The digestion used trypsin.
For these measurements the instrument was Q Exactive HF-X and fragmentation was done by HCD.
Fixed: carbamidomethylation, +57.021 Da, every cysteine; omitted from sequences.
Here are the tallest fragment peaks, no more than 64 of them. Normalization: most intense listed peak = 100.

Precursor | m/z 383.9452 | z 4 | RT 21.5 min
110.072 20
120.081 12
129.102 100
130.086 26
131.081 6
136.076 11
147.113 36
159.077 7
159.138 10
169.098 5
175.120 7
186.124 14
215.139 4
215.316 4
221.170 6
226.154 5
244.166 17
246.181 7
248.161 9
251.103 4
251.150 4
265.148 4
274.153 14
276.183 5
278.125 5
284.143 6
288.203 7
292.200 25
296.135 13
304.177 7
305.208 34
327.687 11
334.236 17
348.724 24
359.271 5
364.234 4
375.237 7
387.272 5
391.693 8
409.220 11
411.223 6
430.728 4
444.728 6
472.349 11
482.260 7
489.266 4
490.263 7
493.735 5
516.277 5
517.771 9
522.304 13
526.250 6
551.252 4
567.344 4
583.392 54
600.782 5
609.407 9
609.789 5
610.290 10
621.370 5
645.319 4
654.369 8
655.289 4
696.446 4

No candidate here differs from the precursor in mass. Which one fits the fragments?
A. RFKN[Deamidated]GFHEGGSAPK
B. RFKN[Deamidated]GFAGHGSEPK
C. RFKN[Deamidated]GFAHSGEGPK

A fits best.

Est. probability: 99%
Matched peaks: 129.102 is y1-18 | 147.113 is y1 | 130.086 is y1-17 | 110.072 is imm. H | 244.166 is y2 | 274.153 is b4^2 | 120.081 is imm. F | 391.693 is y8^2 | 304.177 is b2 | 444.728 is b7^2 | 226.154 is y2-18 | 609.789 is b11^2 | 516.277 is y6 | 493.735 is y10^2 | 600.782 is b11-18^2 | 276.183 is a2 | 645.319 is y7 | 551.252 is y11^2 | 265.148 is b4-18^2